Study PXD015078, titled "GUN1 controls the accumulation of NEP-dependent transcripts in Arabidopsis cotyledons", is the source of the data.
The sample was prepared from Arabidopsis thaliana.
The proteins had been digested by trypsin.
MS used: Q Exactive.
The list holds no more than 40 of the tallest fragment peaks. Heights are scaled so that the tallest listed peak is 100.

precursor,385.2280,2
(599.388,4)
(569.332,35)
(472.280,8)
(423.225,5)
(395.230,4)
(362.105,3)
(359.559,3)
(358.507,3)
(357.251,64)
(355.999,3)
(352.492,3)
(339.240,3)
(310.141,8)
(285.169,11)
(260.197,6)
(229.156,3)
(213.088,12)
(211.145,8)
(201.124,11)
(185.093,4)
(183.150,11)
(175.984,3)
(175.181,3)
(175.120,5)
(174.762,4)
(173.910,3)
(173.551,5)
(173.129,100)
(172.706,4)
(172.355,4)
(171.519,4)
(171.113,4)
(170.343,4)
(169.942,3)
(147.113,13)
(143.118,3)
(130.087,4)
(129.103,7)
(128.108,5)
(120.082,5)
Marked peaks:
129.103: y1-H2O+
130.087: y1-NH3+
147.113: y1+
173.129: a2+
183.150: internal-LP-CO
185.093: internal-PD-CO
201.124: b2+
211.145: internal-LP
213.088: internal-PD
260.197: y2+
285.169: y5++
310.141: internal-PDP
339.240: y3-H2O+
357.251: y3+
423.225: internal-LPDP
472.280: y4+
569.332: y5+
Plausible peptides:
  SLPDPLK (prob. 0.95)
Elemental formula: C35H60N8O11
Calculated monoisotopic mass: 768.4382 Da
Precursor error: +4.3 ppm
Share of listed intensity explained: 79%
Bond coverage: 5 of 6
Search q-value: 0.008
Observed mass: 768.441 Da
Stretches of unproven order: S1-L2